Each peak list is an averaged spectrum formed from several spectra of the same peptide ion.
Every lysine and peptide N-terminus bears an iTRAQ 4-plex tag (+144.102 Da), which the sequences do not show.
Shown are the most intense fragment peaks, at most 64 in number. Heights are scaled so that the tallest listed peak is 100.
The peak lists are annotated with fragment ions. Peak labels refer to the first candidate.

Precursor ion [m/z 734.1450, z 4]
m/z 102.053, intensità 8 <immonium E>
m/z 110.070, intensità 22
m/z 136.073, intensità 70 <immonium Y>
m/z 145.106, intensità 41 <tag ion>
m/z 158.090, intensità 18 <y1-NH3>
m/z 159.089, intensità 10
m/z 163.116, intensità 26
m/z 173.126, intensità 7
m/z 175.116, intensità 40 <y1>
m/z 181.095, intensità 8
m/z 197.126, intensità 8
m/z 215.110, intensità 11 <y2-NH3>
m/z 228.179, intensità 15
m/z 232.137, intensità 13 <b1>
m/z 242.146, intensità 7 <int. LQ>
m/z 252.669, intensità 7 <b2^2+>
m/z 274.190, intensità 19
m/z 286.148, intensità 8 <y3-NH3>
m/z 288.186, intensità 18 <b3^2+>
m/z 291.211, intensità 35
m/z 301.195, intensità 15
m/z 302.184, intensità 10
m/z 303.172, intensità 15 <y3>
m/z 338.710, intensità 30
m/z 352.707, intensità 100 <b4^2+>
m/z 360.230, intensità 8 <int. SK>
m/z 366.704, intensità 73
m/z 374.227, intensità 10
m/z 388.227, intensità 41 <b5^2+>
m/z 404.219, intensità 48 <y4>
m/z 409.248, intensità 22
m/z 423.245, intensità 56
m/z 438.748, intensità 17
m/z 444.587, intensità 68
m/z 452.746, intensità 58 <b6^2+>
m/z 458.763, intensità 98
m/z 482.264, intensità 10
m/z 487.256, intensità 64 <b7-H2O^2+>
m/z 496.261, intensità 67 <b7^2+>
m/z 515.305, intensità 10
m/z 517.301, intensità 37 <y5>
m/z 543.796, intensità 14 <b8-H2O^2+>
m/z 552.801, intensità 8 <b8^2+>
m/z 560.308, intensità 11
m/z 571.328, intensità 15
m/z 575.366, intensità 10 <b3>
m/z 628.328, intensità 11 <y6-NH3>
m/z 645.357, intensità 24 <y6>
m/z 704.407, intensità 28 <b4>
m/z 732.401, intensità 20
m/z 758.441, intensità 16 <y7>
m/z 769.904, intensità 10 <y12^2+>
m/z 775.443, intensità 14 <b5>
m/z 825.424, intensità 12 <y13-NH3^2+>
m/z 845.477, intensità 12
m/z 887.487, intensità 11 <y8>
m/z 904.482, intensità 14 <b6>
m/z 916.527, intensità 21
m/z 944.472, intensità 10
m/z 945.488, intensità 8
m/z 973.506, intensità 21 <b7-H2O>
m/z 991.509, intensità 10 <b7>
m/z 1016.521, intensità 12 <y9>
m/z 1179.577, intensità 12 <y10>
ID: SKAEAESLYQSKYEELQITAGR (prob. 0.99)
Chemical formula: C120[13C]9H209N32[15N]3O42; Calculated monoisotopic mass: 2932.5507 Da; Share of listed intensity explained: 58%; Bonds covered: 18 of 21; Residues whose order the peaks leave open: Y9-Q10, S11-K12, A20-G21

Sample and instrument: The sample was prepared from Arabidopsis thaliana. The experiment used HCD for fragmentation.